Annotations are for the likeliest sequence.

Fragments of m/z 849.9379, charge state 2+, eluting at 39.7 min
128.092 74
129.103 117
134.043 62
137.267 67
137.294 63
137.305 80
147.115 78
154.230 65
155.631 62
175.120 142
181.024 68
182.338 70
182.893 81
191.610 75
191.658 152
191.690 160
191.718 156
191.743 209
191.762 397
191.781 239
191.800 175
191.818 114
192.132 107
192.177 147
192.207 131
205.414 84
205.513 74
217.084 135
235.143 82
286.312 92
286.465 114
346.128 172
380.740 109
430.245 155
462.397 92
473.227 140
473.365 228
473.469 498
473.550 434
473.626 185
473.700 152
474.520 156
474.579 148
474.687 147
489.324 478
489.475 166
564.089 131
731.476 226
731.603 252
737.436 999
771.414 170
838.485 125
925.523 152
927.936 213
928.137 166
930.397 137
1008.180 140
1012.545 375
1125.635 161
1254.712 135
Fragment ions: 175.120 y1; 430.245 y4; 737.436 y7; 838.485 y8; 925.523 y9; 1012.545 y10; 1125.635 y11; 217.084 b2; 346.128 b3
Likeliest peptide: SEEVELSSTPPLPASR, probability 99%
PTMs: none | Monoisotopic mass: 1697.8472 Da | Matched intensity: 23% | Bond coverage: 9 of 15 | From protein: Structure-specific endonuclease subunit SLX4 (SLX4, Q8IY92) | Residues: 492-507 | Taxon: Homo sapiens | Neutral mass: 1697.861 Da | Cleavage: one end was not made by the enzyme | Order not shown by the fragments: S1-E2, V4-E5, P10-L12, P13-S15

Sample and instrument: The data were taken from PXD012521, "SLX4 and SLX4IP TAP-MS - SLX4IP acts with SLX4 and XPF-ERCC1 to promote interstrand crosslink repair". This sample is of Homo sapiens origin. Sample conditions: strain: HEK293T; material: cells; treatment: mitomycin C; dose: 100 ng/ml; time: 24 h; extract: tandem affinity purification (streptavidin and S-protein beads). Digested with trypsin. These are HCD spectra acquired on Q Exactive.